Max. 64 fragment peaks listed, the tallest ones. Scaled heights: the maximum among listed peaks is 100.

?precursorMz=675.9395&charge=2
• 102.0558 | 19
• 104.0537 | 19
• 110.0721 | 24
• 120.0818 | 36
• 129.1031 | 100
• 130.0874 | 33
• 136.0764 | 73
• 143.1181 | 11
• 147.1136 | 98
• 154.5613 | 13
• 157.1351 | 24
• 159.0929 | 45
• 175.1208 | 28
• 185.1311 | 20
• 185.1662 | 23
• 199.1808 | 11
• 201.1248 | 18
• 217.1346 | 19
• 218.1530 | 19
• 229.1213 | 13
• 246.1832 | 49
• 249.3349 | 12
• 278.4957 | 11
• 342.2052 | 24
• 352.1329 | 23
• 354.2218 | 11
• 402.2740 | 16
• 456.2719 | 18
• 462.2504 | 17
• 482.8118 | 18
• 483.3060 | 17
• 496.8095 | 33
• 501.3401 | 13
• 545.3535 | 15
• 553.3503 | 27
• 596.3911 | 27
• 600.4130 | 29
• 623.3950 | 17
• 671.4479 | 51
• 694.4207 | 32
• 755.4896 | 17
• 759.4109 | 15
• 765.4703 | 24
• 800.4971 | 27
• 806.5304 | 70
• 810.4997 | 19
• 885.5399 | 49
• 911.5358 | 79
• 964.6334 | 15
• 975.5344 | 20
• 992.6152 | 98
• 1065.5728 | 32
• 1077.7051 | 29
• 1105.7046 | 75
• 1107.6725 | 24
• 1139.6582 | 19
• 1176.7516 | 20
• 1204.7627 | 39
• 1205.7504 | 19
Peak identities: 147.1136 (y1 +K) | 246.1832 (y2 +V) | 545.3535 (y4 +WL) | 755.4896 (y6 +PL) | 596.3911 (b5) | 806.5304 (b7 +PL) | 992.6152 (b8 +W) | 496.8095 (b8 2+) | 1105.7046 (b9 +L) | 553.3503 (b9 2+) | 1204.7627 (b10 +V) | 129.1031 (y1-H2O) | 130.0874 (y1-NH3) | 1107.6725 (y9-NH3) | 199.1808 (a2) | 1077.7051 (a9) | 483.3060 (internal LNRV) | 159.0929 (imm(W))
Sequence: ILNRVPLWLVK
Match confidence: near certain, 99%
Modifications: none | Molecular formula: C66H111N17O13 | Calculated monoisotopic mass: 1349.8547 Da | Precursor error: +7.2 ppm | Backbone bonds with an ion: 5 of 10 | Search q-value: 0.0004 | Protein match: Alanine-tRNA ligase (DEACI_2567, A0A8S0Y3H2) | Taxon: Acididesulfobacillus acetoxydans | Order taken from the database: I1-V5, P6-L7
Apparently also in the isolation window: KPLLGNAAEGNYEAVVALAK, charge 3, m/z 676.71; its peaks: 218.1530 (y2) | 402.2740 (y4) | 501.3401 (y5) | 600.4130 (y6) | 623.3950 (b6) | 671.4479 (y7) | 765.4703 (b8) | 800.4971 (y8) | 1065.5728 (b11)

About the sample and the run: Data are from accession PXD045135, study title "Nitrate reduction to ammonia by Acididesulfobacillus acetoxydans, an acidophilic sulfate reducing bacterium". Sample species: Acididesulfobacillus acetoxydans. Sample conditions: strain: DSM 29876; material: cells; medium: anoxic basal medium with glycerol and yeast extract; time: mid-exponential phase; treatment: nitrate as electron acceptor (20 mM nitrate). Proteolysis: trypsin. Acquisition details: instrument Orbitrap Exploris 480, fragmentation HCD.